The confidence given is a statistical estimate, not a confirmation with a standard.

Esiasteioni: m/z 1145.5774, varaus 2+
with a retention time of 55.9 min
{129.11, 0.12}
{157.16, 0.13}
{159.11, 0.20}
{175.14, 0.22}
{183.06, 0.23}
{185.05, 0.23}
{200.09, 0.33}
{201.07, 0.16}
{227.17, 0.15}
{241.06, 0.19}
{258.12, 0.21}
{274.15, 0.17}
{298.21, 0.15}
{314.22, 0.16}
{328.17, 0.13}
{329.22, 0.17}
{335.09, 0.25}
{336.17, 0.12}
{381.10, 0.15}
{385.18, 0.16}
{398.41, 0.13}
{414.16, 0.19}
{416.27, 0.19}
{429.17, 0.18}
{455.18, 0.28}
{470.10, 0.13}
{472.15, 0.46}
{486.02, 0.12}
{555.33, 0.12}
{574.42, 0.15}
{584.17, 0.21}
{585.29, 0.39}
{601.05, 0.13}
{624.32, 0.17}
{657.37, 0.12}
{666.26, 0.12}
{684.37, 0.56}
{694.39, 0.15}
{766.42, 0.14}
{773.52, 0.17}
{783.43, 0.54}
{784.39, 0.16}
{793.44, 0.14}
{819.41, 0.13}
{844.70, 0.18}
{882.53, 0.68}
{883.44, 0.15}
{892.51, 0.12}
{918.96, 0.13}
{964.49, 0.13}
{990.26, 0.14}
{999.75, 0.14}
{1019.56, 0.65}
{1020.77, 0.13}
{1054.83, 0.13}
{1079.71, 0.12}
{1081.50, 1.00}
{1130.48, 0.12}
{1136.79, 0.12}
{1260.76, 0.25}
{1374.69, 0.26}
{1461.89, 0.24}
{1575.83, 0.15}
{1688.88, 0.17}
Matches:
1. AQESWLNSNLQHVVVIHC(cam)R: 0.99
Modifications: carbamidomethylation on C18
Calculated monoisotopic mass: 2289.1437 Da
Error: -1.5 ppm
Matched intensity: 54%
Bond coverage: 17 of 18
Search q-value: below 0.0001
From protein: Tensin-3 (TNS3, Q68CZ2)
Location: 90-108
Taxon: Homo sapiens
Annotation: 157.16: y(1)-H2O | 159.11: immonium W | 175.14: y(1) | 183.06: b(2)-NH3 | 200.09: b(2) | 329.22: b(3) | 335.09: y(2) | 416.27: b(4) | 455.18: y(3)-NH3 | 472.15: y(3) | 574.42: y(9)++ | 584.17: b(5)-H2O | 585.29: y(4) | 666.26: y(5)-H2O | 684.37: y(5) | 766.42: y(6)-NH3 | 783.43: y(6) | 784.39: y(6) isotope | 882.53: y(7) | 883.44: y(7) isotope | 1019.56: y(8) | 1136.79: prec-H2O++ | 1260.76: y(10) | 1374.69: y(11) | 1461.89: y(12) | 1575.83: y(13) | 1688.88: y(14)

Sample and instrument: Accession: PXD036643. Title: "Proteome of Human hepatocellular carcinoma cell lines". Sample: Homo sapiens. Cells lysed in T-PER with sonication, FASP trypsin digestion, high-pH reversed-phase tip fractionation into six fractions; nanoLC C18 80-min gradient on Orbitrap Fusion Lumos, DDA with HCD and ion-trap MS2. Recorded for this sample: run type: fraction series; strain: HCCLM3; material: cultured cells; health: hepatocellular carcinoma; medium: DMEM with 10% fetal bovine serum; extract: whole-cell lysate tryptic peptides, high-pH reversed-phase fractionated; fraction: 1. Digestion: trypsin. Fragmentation used: HCD. Fragments were measured at unit resolution, so match them within 0.5 m/z.